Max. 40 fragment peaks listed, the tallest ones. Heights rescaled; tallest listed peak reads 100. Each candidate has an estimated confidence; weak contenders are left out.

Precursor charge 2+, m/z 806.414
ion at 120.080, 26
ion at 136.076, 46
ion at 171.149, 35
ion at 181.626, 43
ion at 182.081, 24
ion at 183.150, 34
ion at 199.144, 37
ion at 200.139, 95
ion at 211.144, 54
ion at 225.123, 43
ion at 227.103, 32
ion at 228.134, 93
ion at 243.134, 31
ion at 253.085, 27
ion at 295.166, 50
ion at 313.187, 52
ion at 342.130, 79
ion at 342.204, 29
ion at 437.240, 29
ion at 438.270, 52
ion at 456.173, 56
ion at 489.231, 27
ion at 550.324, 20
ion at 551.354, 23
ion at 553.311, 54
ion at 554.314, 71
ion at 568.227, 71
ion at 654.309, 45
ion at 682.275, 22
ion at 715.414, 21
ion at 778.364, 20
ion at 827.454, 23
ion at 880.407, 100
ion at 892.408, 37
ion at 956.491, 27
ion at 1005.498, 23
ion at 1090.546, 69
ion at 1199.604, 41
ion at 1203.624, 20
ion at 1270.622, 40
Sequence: VVNPEDPEPLINLY
P(correct): 99%
Elemental formula: C74H114N16O24
Bond coverage: 8 of 13
Measured neutral mass: 1610.813 Da
Cleavage: one end was not made by the enzyme
Order not shown by the fragments: P4-D6, P7-E8, P9-L10
Fragment assignments: 880.41 [b8]; 342.13 [internal PED]; 568.23 [internal PEDPE]; 1090.55 [b10]; 456.17 [internal NPED]; 313.19 [b3]; 438.27 [internal PLIN]; 295.17 [y2]; 136.08 [Y immonium]; 654.31 [b6]; 199.14 [b2]; 171.15 [a2]; 437.24 [internal PEPL]; 182.08 [y1]; 551.35 [internal PLINL]; 1203.62 [b11]; 550.32 [internal PEPLI]

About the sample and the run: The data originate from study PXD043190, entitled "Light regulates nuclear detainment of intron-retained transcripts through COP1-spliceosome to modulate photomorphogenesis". Organism(s): Arabidopsis thaliana. Conditions of this sample: genotype: DCS2 overexpression (YFP tag); treatment: immunoprecipitation bait DCS2 (YFP tag). Protease used: trypsin. Measured on Orbitrap Fusion (HCD).